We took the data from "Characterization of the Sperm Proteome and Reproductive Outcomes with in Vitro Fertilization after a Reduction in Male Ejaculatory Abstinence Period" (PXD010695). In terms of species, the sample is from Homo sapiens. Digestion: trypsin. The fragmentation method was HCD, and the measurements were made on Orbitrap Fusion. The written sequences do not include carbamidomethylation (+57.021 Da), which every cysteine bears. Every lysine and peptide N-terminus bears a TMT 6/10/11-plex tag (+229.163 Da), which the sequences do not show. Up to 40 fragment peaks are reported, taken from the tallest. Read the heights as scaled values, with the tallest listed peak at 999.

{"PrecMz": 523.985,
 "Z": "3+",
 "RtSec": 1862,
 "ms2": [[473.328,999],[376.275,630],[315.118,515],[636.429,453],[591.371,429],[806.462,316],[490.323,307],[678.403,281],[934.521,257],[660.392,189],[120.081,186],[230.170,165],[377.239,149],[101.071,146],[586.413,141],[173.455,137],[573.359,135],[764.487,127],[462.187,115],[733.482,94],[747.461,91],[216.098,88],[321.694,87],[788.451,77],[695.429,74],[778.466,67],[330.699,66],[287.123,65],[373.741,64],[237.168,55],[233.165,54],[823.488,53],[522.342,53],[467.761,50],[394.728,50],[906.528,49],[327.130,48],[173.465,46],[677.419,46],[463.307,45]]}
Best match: FLTSQQLFK
Reliability: confident, 99%
Modified residues: only the fixed ones
Theoretical neutral mass: 1568.9332 Da
Cleavages seen: 7 of 8
From protein: Brefeldin A-inhibited guanine nucleotide-exchange protein 1 (ARFGEF1, Q9Y6D6)
Taxon: Homo sapiens
Precursor neutral mass: 1568.933 Da
Annotation: 101.071 (Q immonium) | 120.081 (F immonium) | 216.098 (internal-SQ) | 230.170 (tag ion) | 376.275 (y1+) | 377.239 (b1+) | 490.323 (b2+) | 573.359 (b3-H2O+) | 591.371 (b3+) | 636.429 (y3+) | 660.392 (b4-H2O+) | 678.403 (b4+) | 747.461 (y4-NH3+) | 764.487 (y4+) | 778.466 (a5+) | 788.451 (b5-H2O+) | 806.462 (b5+) | 906.528 (a6+) | 934.521 (b6+)